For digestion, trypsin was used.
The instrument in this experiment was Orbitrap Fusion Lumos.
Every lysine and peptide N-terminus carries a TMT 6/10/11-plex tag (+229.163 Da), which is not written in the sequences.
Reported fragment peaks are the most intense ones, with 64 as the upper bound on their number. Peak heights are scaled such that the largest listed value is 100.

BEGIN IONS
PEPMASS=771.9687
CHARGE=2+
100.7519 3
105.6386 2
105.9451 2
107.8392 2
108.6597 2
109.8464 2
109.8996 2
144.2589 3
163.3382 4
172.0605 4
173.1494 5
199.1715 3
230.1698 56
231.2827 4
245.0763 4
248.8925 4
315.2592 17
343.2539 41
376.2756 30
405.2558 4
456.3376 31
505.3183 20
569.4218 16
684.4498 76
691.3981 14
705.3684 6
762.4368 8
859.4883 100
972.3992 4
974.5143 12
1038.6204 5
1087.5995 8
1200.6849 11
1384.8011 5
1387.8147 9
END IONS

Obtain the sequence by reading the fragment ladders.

Since the precursor at m/z 771.9687 has charge 2+, its neutral mass is 1541.923 Da.

y series from the C-terminal end, starting value H2O + H+ (19.018):
y1 376.2756: +357.2578 = K(+229.16)
y2 505.3183: +129.0427 = E
y3 691.3981: +186.0798 = W
y4 762.4368: +71.0387 = A
y5 859.4883: +97.0515 = P
y6 974.5143: +115.0260 = D
y7 1087.5995: +113.0852 = L/I
y8 1200.6849: +113.0854 = L/I
From the last y ion to the intact peptide (MH+): 342.25 = L/I with the terminal +229.16

b series (read from the N-terminus; start 1.007, a proton):
b1 343.2539: +342.2466 = L/I with the terminal +229.16
b2 456.3376: +113.0837 = L/I
b3 569.4218: +113.0842 = L/I
b4 684.4498: +115.0280 = D
b ion 1038.6204: +354.1706 = a gap (residues unknown)
Step from the final b ion to the whole peptide (MH+ - H2O): 486.30 = a gap, perhaps E + K(+229.16)

The peptide assignment is LLLDPAWEK, for which the calculated mass is 1541.922 Da. The mass differences alone cannot distinguish L from I.

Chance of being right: 99%
Peak identities:
376.2756 y1
505.3183 y2
691.3981 y3
762.4368 y4
859.4883 y5
974.5143 y6
1087.5995 y7
1200.6849 y8
343.2539 b1
456.3376 b2
569.4218 b3
684.4498 b4
1038.6204 b7
315.2592 a1
230.1698 cleaved tag